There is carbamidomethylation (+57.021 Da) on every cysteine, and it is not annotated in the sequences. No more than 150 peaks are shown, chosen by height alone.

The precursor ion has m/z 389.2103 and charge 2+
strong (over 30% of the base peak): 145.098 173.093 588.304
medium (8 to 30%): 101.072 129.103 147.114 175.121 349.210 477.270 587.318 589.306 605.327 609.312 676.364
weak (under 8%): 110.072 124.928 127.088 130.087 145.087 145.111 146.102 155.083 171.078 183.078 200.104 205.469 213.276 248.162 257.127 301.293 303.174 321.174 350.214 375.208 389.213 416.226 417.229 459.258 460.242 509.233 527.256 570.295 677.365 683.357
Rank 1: TAQQTTK
Assignment confidence: very strong, 99%
Mods: none
Error: +4.1 ppm
Explained intensity: 78%
Cleavages seen: 6 of 6
From protein: Fibronectin (FN1, P02751)
Residues: 990-996
Protein's organism: Homo sapiens
Precursor neutral mass: 776.406 Da
Cleavage: one end was not made by the enzyme
Fragment assignments: y1 at 147.114 | y2 at 248.162 | y3 at 349.210 | y4 at 477.270 | y5 at 605.327 | y6 at 676.364 | b2 at 173.093 | y1-H2O at 129.103 | y1-NH3 at 130.087 | y4-H2O at 459.258 | y4-NH3 at 460.242 | y5-H2O at 587.318 | y5-NH3 at 588.304 | b2-H2O at 155.083 | a2 at 145.098 | precursor++ at 389.213 | AQ internal at 200.104 | QQ internal at 257.127 | imm(Q) at 101.072 | a2 isotope at 146.102 | y3 isotope at 350.214 | y5-NH3 isotope at 589.306 | y6 isotope at 677.365

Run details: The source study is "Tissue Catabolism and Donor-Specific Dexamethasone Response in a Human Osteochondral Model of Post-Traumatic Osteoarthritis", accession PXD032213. The origin of the sample is Homo sapiens. Experimental condition: material: explant culture medium; clinical group: normal (Collins grade 0-1); treatment: no treatment; time: pooled medium days 3-21; medium: low-glucose phenol red-free DMEM. Enzyme used for proteolysis: trypsin. Instrument = Q Exactive HF-X; fragmentation = HCD.